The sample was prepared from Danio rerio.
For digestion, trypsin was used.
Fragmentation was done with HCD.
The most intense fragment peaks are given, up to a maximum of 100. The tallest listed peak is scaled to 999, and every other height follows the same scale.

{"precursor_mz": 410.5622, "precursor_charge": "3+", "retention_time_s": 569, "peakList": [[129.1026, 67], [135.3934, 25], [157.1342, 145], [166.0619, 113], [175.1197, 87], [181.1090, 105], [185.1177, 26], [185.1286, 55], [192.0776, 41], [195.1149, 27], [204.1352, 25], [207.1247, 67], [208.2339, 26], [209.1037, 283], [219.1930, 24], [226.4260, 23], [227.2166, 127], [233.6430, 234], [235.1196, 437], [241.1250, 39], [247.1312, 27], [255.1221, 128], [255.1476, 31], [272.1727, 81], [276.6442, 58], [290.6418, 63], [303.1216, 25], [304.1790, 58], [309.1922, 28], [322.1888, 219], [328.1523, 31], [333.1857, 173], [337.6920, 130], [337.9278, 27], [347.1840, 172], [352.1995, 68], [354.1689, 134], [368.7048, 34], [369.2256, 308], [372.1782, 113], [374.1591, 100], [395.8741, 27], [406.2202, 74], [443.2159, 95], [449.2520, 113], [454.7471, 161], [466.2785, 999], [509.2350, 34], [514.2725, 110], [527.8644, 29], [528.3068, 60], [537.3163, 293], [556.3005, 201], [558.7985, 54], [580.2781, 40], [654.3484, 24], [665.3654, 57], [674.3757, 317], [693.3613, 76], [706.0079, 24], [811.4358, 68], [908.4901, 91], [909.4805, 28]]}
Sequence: LAHPHHAPPPR (99%)
Elemental formula: C56H84N20O12 | Monoisotopic mass: 1228.6578 Da | Error: +5.7 ppm | Intensity explained: 77% | Bonds covered: 10 of 10 | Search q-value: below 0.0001 | From protein: Catenin delta-1 isoform X1 (ctnnd1, A0A8M9Q686) | Residues: 289-299 | Taxon: Danio rerio | Precursor neutral mass: 1228.665 Da | Order taken from the database: none
Identified fragments:
* 157.1342 = a2
* 175.1197 = y1
* 181.1090 = internal AH-28
* 185.1177 = y3(2+)
* 185.1286 = b2
* 195.1149 = internal PP
* 207.1247 = internal HP-28
* 209.1037 = internal AH
* 233.6430 = y4(2+)
* 235.1196 = internal HP
* 255.1476 = y2-17
* 272.1727 = y2
* 304.1790 = b3-18
* 322.1888 = b3
* 337.6920 = y6(2+)
* 347.1840 = b6(2+)
* 352.1995 = y3-17
* 369.2256 = y3
* 372.1782 = internal HPH
* 406.2202 = y7(2+)
* 443.2159 = internal AHPH
* 449.2520 = y4-17
* 454.7471 = y8(2+)
* 466.2785 = y4
* 509.2350 = internal HPHH
* 528.3068 = a5
* 537.3163 = y5
* 556.3005 = b5
* 558.7985 = y10(2+)
* 665.3654 = a6
* 674.3757 = y6
* 693.3613 = b6
* 811.4358 = y7
* 908.4901 = y8